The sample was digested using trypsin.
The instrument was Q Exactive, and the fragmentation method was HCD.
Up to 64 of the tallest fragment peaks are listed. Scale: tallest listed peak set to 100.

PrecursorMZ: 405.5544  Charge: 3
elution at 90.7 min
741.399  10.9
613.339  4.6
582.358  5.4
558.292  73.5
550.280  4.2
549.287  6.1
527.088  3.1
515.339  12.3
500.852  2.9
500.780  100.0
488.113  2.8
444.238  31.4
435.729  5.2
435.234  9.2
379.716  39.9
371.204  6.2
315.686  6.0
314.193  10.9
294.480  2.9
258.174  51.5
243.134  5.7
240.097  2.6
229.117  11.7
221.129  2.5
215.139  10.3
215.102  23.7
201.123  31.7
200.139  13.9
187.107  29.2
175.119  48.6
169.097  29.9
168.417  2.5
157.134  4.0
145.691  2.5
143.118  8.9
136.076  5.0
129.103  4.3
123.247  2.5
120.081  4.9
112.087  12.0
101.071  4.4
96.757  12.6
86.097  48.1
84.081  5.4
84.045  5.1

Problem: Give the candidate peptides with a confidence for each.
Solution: VDLEQDAIRR
Confidence: very high
Next best: -

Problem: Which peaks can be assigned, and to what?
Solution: 175.119 -> y1, 515.339 -> y4, 258.174 -> y4(2+), 315.686 -> y5(2+), 379.716 -> y6(2+), 444.238 -> y7(2+), 500.780 -> y8(2+), 558.292 -> y9(2+), 215.102 -> b2, 314.193 -> y2-NH3, 613.339 -> y5-NH3, 741.399 -> y6-NH3, 371.204 -> y6-NH3(2+), 435.234 -> y7-H2O(2+), 549.287 -> y9-H2O(2+), 187.107 -> a2, 201.123 -> internal DL-CO, 215.139 -> internal LE-CO, 229.117 -> internal DL, 243.134 -> internal LE, 84.045 -> immonium E-H2O, 86.097 -> immonium L/I, 101.071 -> immonium Q, 112.087 -> immonium R-NH3

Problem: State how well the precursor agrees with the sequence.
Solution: Error in ppm: -0.1 (calculated m/z 405.5544).

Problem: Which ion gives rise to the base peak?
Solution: Ion: y8(2+). m/z: 500.780. Corresponds to the last 8 residues (LEQDAIRR), charge 2+.